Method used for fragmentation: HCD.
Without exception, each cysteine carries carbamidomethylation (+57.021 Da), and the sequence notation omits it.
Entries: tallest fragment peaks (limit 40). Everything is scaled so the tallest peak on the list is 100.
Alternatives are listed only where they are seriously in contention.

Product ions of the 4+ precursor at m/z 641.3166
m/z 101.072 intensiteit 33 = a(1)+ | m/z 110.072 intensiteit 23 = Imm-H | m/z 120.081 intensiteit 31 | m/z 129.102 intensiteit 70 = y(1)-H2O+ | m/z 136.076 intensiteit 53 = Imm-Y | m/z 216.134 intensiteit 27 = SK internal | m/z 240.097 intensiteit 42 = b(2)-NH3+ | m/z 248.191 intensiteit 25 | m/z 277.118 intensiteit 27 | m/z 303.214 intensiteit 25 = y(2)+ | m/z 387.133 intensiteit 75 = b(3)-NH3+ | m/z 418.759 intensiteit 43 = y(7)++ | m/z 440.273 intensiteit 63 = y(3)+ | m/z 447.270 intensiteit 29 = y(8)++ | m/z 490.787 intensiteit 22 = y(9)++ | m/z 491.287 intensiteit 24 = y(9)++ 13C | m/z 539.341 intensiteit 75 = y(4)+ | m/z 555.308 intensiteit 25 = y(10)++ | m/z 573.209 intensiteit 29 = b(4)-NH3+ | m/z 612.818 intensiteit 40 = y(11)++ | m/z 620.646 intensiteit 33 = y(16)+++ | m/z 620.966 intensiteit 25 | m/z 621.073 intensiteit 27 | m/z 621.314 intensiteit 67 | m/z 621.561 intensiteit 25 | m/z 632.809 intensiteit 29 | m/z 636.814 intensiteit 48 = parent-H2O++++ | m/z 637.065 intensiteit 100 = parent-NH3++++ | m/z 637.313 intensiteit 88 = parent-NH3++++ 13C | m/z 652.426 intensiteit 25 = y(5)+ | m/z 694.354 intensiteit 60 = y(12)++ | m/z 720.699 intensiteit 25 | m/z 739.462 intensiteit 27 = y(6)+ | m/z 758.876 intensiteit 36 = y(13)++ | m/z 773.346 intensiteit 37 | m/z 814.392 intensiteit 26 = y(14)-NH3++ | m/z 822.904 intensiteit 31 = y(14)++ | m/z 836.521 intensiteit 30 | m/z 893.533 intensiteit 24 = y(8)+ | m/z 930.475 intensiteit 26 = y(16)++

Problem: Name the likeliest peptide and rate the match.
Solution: QQM(+15.99)WISKQEYDESGPSIVHRK (0.99)

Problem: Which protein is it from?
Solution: Actin, cytoplasmic 2 (ACTG1, P63261), residues 353 to 373 (shared; other genes: 6).

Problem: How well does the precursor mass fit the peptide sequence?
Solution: Calculated m/z: 641.3156; error: +1.6 ppm.